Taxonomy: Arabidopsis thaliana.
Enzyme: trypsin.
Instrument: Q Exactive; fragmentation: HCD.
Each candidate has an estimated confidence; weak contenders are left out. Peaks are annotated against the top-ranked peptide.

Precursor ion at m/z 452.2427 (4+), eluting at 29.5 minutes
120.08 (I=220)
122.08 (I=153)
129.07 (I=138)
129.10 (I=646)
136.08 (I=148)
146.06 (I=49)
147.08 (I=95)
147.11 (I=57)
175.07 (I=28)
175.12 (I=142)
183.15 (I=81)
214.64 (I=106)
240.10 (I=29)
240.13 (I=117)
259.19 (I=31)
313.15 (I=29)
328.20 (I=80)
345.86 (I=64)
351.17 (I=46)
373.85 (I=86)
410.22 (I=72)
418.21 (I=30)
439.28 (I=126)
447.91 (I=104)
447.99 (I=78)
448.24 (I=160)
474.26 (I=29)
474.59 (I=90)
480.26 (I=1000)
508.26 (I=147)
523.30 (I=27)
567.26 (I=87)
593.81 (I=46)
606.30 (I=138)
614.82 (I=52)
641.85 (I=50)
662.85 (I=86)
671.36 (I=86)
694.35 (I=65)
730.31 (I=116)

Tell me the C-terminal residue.
It is arginine (R).

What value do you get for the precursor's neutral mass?
In daltons, 1804.942, from (m/z − 1.00728) × 4.

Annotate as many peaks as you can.
120.08 = imm(F) | 175.12 = y1 | 214.64 = y3^2+ | 240.10 = b2 | 345.86 = b9^3+ | 351.17 = b3-NH3 | 410.22 = y12^3+ | 447.91 = y13^3+ | 447.99 = prec-NH3^4+ | 448.24 = prec-NH3^4+ isotope | 480.26 = y14^3+ | 508.26 = y10^2+ | 606.30 = y12-NH3^2+ | 614.82 = y12^2+ | 662.85 = y13-NH3^2+ | 671.36 = y13^2+

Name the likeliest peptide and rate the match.
[Gln->pyro-Glu]-QQKPLGRPFGGGGDRPR [99%]